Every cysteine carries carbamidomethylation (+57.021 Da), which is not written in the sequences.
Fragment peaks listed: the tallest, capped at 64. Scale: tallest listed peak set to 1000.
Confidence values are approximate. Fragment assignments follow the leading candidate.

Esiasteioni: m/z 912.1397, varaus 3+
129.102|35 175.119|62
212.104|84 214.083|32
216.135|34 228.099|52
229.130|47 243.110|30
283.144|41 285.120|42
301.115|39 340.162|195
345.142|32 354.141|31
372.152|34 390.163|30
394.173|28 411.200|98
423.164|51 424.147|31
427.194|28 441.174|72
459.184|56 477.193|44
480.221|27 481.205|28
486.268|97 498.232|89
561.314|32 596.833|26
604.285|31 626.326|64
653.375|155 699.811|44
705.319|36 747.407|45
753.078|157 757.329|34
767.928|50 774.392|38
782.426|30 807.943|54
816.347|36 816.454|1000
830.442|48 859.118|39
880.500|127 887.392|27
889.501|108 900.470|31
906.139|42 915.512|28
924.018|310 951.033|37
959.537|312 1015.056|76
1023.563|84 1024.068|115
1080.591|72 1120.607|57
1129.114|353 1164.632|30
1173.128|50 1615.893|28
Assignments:
175.119  y1
212.104  int(PN)
216.135  int(SK)
228.099  b3-H2O
243.110  int(NQ)
285.120  b4-H2O
340.162  int(PNQ)
372.152  b5-H2O
390.163  b5
411.200  int(PNQA)
427.194  int(SPNQ)
459.184  b6-H2O
477.193  b6
498.232  int(PNQAS)
561.314  y10^2+
596.833  y11^2+
626.326  int(PNQASK)
653.375  y6
767.928  y15^2+
807.943  y16-NH3^2+
816.347  b9
816.454  y16^2+
859.118  y26^3+
880.500  y17^2+
887.392  b10
889.501  y8-NH3
906.139  precursor-NH3^3+
915.512  y18-NH3^2+
924.018  y18^2+
959.537  y19^2+
1015.056  y20-NH3^2+
1023.563  y20^2+
1024.068  y20^2+ M+1
1080.591  y21^2+
1120.607  y22-NH3^2+
1129.114  y22^2+
Interpretation: ASSGSSPNQASKPGATLASQPRPPVQGR isolated at M+1 - strong, 90%
Modified residues: none; Order taken from the database: A1-S2, S3-S5, G14-L17, S19-R22, P23-G27

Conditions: Organism of origin: Homo sapiens. Digestion enzyme: trypsin. Fragmentation mode: HCD.